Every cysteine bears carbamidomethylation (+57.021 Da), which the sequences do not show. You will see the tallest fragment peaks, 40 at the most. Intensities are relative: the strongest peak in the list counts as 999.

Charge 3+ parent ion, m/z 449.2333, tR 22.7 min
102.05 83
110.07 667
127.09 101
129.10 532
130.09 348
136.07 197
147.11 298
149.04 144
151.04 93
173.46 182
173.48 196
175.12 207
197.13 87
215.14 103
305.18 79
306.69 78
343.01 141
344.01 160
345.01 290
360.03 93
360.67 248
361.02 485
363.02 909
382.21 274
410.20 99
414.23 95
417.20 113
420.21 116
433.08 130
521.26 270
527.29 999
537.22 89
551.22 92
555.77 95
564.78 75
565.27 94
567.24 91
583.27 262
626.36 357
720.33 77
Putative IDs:
* RVVGDVHYDSAK (firm, 99%)
PTMs: none
Chemical formula: C58H92N18O19
Calculated mass: 1344.6786 Da
Precursor error: -0.4 ppm
Explained intensity: 55%
Backbone bonds with an ion: 7 of 11
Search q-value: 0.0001
Marked peaks: H immonium at 110.07 | y1-H2O at 129.10 | y1-NH3 at 130.09 | Y immonium at 136.07 | y1 at 147.11 | y3 at 305.18 | y6^2 at 360.67 | b7^2 at 382.21 | y7^2 at 410.20 | y4 at 420.21 | b9^2 at 521.26 | b5 at 527.29 | b10-H2O^2 at 555.77 | b10^2 at 564.78 | y5 at 583.27 | b6 at 626.36 | y6 at 720.33

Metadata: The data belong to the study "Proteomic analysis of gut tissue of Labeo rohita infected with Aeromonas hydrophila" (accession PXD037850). This sample is of Labeo rohita origin. Sample conditions: material: intestine tissue; treatment: vehicle (PBS injection); time: 48 hours post infection. The proteins had been digested by trypsin. Tandem mass spectra were obtained on Orbitrap Fusion by means of HCD fragmentation.